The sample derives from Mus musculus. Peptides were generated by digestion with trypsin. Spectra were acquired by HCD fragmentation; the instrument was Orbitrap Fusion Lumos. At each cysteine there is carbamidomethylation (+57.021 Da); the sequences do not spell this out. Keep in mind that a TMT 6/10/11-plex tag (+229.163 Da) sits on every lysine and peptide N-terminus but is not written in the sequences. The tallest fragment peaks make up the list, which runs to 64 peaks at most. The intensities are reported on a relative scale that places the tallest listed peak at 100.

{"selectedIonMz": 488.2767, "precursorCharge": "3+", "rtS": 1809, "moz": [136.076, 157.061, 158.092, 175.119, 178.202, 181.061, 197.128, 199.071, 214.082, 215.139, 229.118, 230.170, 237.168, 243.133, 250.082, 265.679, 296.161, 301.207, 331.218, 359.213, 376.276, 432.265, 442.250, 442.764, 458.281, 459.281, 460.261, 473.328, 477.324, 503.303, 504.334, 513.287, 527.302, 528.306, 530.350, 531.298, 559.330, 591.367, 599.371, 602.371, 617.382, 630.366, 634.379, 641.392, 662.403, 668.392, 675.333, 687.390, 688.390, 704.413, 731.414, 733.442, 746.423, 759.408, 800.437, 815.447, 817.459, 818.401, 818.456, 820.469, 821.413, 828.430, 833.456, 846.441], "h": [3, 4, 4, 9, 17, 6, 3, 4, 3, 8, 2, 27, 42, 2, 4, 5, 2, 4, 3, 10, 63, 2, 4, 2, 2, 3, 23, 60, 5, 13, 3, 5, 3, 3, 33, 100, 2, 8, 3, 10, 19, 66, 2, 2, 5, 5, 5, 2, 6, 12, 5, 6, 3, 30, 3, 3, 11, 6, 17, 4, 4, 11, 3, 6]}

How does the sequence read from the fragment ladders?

With a charge of 3+, the precursor at m/z 488.2767 amounts to 1461.808 Da as a neutral molecule.

Start at 19.018 (water plus a proton) and follow the y series from the C-terminus:
y1 376.276: +357.258 = K(+229.16)
y2 473.328: +97.052 = P
y3 530.350: +57.022 = G
y4 617.382: +87.032 = S
y5 704.413: +87.031 = S
y6 833.456: +129.043 = E
Subtracting the last y ion from MH+: 629.36 = a gap, not read here

b series, N-terminal residue first, counted from a proton (1.007):
b1 359.213: +358.206 = E with the terminal +229.16
b2 460.261: +101.048 = T
b3 531.298: +71.037 = A
b4 630.366: +99.068 = V
b5 759.408: +129.042 = E
b6 846.441: +87.033 = S

ETAVESSGPK matches; calculated mass 1461.808 Da.

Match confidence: 0.99
Fragment assignments:
internal VE 229.118
cleaved tag 230.170
y2++ 237.168
y3++ 265.679
a1 331.218
b1 359.213
y1 376.276
a2 432.265
b2-H2O 442.250
b2 460.261
y2 473.328
a3 503.303
b3-H2O 513.287
y3 530.350
b3 531.298
y4-H2O 599.371
a4 602.371
y4 617.382
b4 630.366
y5-NH3 687.390
y5 704.413
a5 731.414
b5 759.408
y6-H2O 815.447
b6-H2O 828.430
y6 833.456
b6 846.441